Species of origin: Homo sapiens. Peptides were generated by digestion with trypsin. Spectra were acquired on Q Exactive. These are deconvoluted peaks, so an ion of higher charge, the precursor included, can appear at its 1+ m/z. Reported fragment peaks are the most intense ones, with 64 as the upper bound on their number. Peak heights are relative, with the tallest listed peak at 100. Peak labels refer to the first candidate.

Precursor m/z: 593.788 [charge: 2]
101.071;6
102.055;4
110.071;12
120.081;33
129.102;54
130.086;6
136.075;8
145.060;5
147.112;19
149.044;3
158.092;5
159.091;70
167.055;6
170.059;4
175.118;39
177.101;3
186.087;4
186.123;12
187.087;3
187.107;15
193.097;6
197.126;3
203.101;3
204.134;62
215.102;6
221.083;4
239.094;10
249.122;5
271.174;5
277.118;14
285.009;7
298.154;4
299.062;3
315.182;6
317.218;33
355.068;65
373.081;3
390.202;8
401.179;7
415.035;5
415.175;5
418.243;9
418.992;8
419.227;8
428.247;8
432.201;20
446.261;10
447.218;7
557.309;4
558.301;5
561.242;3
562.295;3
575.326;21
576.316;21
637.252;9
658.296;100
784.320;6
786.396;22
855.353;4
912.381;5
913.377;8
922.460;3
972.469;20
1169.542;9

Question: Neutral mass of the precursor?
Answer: That works out to 1185.561 Da: (m/z − 1.00728) × 2.

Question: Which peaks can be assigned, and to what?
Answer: 175.118 y1 +R, 432.201 y3 +PC[+57.0215], 561.242 y4 +E, 658.296 y5 +P, 786.396 y6 +K, 972.469 y7 +W, 215.102 b2 +DV, 401.179 b3 +W, 158.092 y1-NH3, 415.175 y3-NH3, 187.107 a2, 102.055 imm. E, 159.091 imm. W

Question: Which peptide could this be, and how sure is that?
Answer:
1) DVWKPEPC[+57.0215]R - 0.99

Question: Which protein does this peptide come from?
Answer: Collagen alpha-1(II) chain (COL2A1, P02458), residues 45 to 53; it is shared, with other genes numbering 1.

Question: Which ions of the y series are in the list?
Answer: y1, y3, y4, y5, y6 and y7.

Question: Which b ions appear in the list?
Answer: b2 and b3.

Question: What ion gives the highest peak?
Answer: The signal at m/z 658.296 is annotated y5: the last 5 residues (PEPCR), charge 1+.